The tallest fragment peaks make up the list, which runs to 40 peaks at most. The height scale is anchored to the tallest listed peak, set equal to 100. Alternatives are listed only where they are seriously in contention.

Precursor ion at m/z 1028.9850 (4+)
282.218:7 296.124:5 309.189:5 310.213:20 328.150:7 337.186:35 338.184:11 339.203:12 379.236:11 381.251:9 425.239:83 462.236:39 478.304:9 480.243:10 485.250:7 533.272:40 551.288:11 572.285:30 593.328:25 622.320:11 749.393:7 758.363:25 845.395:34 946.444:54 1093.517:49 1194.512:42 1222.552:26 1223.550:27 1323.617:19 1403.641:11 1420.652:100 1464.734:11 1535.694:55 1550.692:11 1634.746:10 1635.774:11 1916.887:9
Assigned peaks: int. PLV (310.213) | int. PTE (328.150) | int. PAPA (337.186) | y2 (338.184) | b3 (339.203) | int. PAPL (379.236) | int. APLV (381.251) | int. PLVD (425.239) | int. PAPLV (478.304) | b5-NH3 (480.243) | y3 (485.250) | b6-NH3 (551.288) | y4 (572.285) | int. PAPLVD (593.328) | b7-NH3 (622.320) | b8-H2O (749.393) | y5 (758.363) | y6 (845.395) | y7 (946.444) | y8 (1093.517) | y9 (1222.552) | y9 M+1 (1223.550) | y10 (1323.617) | y11-NH3 (1403.641) | y11 (1420.652) | y12 (1535.694) | y13 (1634.746)
Match: QPIGTAAQSQDDGKDYQEPAPAPLVDPTEFTSWSFYR [0.90]
Modifications: none
Elemental formula: C184H266N46O62
Monoisotopic mass: 4111.9076 Da
Matched intensity: 80%
Bond coverage: 13 of 36

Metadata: The material is from Glycine max. Proteins were cut into peptides with trypsin. Acquisition instrument: Q Exactive HF.